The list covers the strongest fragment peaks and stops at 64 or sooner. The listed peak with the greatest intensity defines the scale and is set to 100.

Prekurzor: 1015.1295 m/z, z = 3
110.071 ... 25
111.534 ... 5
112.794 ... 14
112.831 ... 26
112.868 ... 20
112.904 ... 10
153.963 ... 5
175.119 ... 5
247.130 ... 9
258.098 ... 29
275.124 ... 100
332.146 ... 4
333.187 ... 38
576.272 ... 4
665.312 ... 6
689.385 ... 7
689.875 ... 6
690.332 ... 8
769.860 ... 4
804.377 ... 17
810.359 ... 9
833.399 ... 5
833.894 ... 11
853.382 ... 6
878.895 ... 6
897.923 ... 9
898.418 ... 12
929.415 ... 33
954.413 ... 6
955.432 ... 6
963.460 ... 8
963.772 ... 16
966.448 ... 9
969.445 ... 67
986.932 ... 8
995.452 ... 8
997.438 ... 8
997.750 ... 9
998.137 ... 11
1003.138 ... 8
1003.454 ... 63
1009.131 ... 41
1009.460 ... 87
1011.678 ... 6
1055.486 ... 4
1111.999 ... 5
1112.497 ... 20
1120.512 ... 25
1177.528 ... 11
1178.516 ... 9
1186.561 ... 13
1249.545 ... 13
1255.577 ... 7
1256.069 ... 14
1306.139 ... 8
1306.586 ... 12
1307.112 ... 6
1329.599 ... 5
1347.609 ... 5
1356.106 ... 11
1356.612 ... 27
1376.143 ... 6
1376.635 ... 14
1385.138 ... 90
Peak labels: y1 175.12 | y3 333.19 | y6 576.27 | y9 853.38 | y11 1055.49 | y12 1112.50 | y13 1249.55 | y16++ 810.36 | y17++ 878.90 | y18++ 929.42 | y19++ 986.93 | y22++ 1120.51 | y23++ 1177.53 | y25++ 1255.58 | y27++ 1356.61 | y28++ 1385.14 | y29+++ 969.45 | b2 275.12 | b3 332.15 | b7 690.33 | b8 804.38 | b12 1186.56 | b15++ 769.86 | b16++ 833.89 | b17++ 897.92 | b18++ 966.45 | b27++ 1356.11 | y22-NH3++ 1112.00 | y28-H2O++ 1376.14 | y28-NH3++ 1376.64 | b27-NH3++ 1347.61 | a2 247.13 | precursor-H2O+++ 1009.13 | precursor-NH3+++ 1009.46 | immonium H 110.07 | b17++ M+1 898.42 | y25++ M+1 1256.07
Best hit: HHGTTGVNPGIDTHNQQHGTTGGYAGDTGR (99%)
Modified residues: none; Molecular formula: C124H187N45O46; Theoretical neutral mass: 3042.3677 Da; Explained intensity: 71%; Bond coverage: 19 of 29; Observed mass: 3042.367 Da

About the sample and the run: Enzymatic digestion was performed using trypsin. The mass spectrometer used was Orbitrap Exploris 480, with HCD as the fragmentation method.